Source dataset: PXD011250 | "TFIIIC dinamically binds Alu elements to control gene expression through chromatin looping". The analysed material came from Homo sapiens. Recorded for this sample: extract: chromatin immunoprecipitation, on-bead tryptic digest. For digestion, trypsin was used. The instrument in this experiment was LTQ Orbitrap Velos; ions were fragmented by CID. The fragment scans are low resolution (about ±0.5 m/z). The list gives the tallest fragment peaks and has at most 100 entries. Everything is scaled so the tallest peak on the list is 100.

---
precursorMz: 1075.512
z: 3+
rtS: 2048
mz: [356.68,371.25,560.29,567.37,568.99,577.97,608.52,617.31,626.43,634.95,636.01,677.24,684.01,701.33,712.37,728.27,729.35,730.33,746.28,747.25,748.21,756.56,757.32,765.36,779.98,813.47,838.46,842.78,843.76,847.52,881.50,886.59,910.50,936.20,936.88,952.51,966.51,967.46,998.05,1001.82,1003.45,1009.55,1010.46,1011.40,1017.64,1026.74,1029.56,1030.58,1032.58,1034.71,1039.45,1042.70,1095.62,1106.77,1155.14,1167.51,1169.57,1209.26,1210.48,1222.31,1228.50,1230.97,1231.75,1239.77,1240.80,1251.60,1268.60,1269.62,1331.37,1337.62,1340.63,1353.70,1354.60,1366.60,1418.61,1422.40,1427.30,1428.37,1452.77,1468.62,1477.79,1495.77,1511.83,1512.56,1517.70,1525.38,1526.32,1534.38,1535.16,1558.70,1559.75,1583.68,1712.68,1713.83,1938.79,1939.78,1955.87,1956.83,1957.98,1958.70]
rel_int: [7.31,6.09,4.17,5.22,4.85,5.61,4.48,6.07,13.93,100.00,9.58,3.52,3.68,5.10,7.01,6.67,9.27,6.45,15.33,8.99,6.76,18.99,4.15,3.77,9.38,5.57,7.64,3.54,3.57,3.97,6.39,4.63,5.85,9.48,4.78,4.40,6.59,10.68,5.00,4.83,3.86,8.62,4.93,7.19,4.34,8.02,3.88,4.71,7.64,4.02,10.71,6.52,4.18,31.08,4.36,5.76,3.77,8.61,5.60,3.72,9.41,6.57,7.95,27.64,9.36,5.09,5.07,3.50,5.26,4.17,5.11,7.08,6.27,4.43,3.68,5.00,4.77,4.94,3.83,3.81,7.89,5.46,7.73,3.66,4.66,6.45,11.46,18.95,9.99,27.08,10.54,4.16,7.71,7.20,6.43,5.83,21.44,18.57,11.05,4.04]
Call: RPQYSNPPVQGEVMEGADNQGAGEQGRPVR isolated at M+1 - low, 60% or RPQYSNPPVQGEVMEGADN(+0.98)QGAGEQGRPVR - very low, 15% or RPQYSNPPVQGEVMEGADNQ(+0.98)GAGEQGRPVR - very low, 5%
Ions assigned (best match): 371.25 y3 | 634.95 y12 2+ | 712.37 y6 | 729.35 b6-NH3 or y21 3+ | 746.28 b6 | 747.25 b6 M+1 | 756.56 y15 2+ | 886.59 y17 2+ | 936.20 y18 2+ | 1009.55 y10-NH3 | 1010.46 y10-NH3 M+1 | 1026.74 b19-H2O 2+ or y10 | 1039.45 b9 | 1167.51 b10 | 1239.77 y24 2+ | 1251.60 y12-NH3 | 1268.60 y12 | 1269.62 y12 M+1 | 1353.70 b12 | 1354.60 b12 M+1 | 1366.60 y13-NH3 | 1427.30 b27 2+ | 1452.77 b13 | 1511.83 y15 | 1534.38 y29 2+ | 1583.68 b14 | 1712.68 b15 | 1713.83 b15 M+1 | 1955.87 b18 | 1956.83 b18 M+1